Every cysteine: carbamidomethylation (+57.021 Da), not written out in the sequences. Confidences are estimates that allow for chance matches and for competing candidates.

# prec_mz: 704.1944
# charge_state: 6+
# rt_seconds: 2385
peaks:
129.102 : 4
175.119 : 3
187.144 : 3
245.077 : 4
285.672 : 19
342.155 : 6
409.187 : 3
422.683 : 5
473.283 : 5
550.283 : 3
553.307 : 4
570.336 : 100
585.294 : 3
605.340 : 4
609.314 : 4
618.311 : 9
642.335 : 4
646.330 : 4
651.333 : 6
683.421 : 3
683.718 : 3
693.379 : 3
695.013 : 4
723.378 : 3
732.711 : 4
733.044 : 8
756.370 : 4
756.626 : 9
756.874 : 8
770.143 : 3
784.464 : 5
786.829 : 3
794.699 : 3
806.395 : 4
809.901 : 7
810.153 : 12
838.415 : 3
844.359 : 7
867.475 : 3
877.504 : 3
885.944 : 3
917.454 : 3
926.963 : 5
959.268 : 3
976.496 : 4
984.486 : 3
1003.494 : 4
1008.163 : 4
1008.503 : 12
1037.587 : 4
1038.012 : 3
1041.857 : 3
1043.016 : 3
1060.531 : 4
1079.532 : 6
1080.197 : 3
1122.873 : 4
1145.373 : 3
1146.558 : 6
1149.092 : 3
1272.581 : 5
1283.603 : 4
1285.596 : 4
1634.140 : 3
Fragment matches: 175.12 [y(1)], 473.28 [y(4)], 570.34 [y(5)], 285.67 [y(5)²⁺], 683.42 [y(6)], 784.46 [y(7)], 342.16 [b(3)], 844.36 [b(8)], 422.68 [b(8)²⁺], 1283.60 [b(12)], 585.29 [b(16)³⁺], 926.96 [b(17)²⁺], 618.31 [b(17)³⁺], 976.50 [b(18)²⁺], 651.33 [b(18)³⁺], 695.01 [b(19)³⁺], 732.71 [b(20)³⁺], 1149.09 [b(21)²⁺], 984.49 [b(27)³⁺], 1008.16 [b(28)³⁺], 1079.53 [b(30)³⁺], 553.31 [y(5)-NH3], 245.08 [DE internal], 733.04 [b(20)³⁺ 13C], 1008.50 [b(28)³⁺ 13C]
Proposed peptide: FGHHGGNHPVKDVEKNVVMITAQNHGFAVDEATLPANLR
Confidence: secure, 99%
Lower-ranked matches: none
Molecular formula: C185H287N57O55S
Explained intensity: 60%
Cleavages seen: 17 of 38
From protein: Carbamoyl phosphate synthase small chain (carA, P0A6F2)
Taxon: Escherichia coli
Observed mass: 4219.123 Da
Residues whose order the peaks leave open: F1-H3, H4-H8, P9-D12, V13-N16, A22-F27, V29-D30, E31-A32, A36-L38

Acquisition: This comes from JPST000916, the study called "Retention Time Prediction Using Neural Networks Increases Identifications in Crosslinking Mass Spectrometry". Sample source (organism): Escherichia coli. Sample details: material: Fanconi anaemia monoubiquitin ligase complex; extract: SCX fractionation; fraction: SCX 25 to 28. Proteins were proteolysed with trypsin. Data acquired on Q Exactive.